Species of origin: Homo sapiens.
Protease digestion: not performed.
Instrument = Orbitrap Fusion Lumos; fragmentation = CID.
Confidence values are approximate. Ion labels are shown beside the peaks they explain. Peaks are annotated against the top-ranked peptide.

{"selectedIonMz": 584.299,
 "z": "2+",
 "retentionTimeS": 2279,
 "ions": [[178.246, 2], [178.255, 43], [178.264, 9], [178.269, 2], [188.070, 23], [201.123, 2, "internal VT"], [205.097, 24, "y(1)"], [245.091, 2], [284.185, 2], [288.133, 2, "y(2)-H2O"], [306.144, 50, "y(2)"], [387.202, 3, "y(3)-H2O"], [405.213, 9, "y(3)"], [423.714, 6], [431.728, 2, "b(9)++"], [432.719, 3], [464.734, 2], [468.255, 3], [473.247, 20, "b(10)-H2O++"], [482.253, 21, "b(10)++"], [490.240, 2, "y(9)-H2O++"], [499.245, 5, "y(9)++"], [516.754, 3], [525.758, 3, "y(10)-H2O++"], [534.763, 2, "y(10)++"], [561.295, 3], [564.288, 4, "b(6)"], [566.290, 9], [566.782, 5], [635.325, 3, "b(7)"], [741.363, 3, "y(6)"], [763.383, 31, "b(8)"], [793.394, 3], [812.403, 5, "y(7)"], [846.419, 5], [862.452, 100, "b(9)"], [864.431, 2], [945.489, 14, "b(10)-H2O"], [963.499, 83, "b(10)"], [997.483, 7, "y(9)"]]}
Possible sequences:
* VAGQAHAQVTW (very high)
Mods: none; Share of listed intensity explained: 76%; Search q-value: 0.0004